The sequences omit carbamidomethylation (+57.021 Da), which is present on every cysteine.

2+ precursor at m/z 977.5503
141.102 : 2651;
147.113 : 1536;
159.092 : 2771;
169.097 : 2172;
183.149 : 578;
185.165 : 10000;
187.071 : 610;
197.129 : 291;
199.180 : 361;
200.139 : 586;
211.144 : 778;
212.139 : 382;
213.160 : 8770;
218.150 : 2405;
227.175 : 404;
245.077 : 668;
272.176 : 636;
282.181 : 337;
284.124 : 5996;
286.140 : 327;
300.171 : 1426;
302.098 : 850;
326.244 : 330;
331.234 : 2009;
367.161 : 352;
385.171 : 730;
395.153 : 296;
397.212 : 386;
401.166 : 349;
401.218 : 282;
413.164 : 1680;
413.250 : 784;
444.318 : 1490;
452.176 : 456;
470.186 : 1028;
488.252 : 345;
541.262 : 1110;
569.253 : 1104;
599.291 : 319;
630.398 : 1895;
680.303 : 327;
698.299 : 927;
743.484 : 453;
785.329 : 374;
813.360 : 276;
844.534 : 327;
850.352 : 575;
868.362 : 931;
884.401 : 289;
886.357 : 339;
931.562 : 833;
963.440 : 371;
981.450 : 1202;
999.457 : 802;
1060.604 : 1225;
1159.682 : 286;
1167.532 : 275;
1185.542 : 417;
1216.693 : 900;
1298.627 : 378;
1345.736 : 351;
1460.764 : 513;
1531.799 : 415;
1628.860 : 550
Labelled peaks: 141.102 is int. PA-CO; 147.113 is y1; 159.092 is imm W; 169.097 is int. PA; 183.149 is int. LP-CO; 185.165 is a2; 187.071 is int. AD; 199.180 is int. IL-CO; 200.139 is y2-H2O; 211.144 is int. LP; 213.160 is b2; 218.150 is y2; 227.175 is int. IL; 245.077 is int. DE; 272.176 is int. IW-CO; 282.181 is int. LPA; 284.124 is int. PAD; 286.140 is int. EGV; 300.171 is int. IW; 302.098 is int. DEG; 326.244 is b3; 331.234 is y3; 401.166 is int. DEGV; 401.218 is int. TIW; 413.164 is int. PADE; 444.318 is y4; 470.186 is int. PADEG; 488.252 is int. STIW; 569.253 is int. PADEGV; 630.398 is y5; 743.484 is y6; 844.534 is y7; 931.562 is y8; 1060.604 is y9; 1159.682 is y10; 1216.693 is y11; 1345.736 is y12; 1460.764 is y13; 1531.799 is y14; 1628.860 is y15
Putative peptide: VILPADEGVESTIWLLAK
Est. probability: 99%
Competing matches: none close
Mods: none; Formula: C91H148N20O27; Calculated monoisotopic mass: 1953.0823 Da; Error: +1.9 ppm; Share of listed intensity explained: 83%; Precursor neutral mass: 1953.086 Da; Residues the ladder does not order: V1-I2

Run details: Enzymatic digestion was performed using trypsin. Precursor fragmentation: HCD.